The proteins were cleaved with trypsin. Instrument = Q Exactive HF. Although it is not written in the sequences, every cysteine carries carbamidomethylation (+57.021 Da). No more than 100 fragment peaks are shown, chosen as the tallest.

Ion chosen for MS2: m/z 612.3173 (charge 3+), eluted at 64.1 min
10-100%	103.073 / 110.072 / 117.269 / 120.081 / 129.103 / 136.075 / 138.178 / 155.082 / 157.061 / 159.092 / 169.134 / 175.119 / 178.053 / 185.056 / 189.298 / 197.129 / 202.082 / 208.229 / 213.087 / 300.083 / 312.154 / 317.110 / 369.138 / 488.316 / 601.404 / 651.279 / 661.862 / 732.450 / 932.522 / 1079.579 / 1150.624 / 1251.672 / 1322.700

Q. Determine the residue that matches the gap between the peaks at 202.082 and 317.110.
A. Gap: 115.028 | Match: aspartate (D) | Residue mass: 115.027

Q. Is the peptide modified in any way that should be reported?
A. Nope.

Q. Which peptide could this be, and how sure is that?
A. SNDPVATAFAEMLKVNK (confidence 99%)

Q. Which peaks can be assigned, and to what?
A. 120.08 imm F, 129.10 y1-H2O, 169.13 int. PV-CO, 185.06 b2-NH3, 197.13 int. PV, 202.08 b2, 213.09 int. DP, 300.08 b3-NH3, 312.15 int. DPV, 317.11 b3, 488.32 y4, 601.40 y5, 661.86 y12++, 732.45 y6, 932.52 y8, 1079.58 y9, 1150.62 y10, 1251.67 y11, 1322.70 y12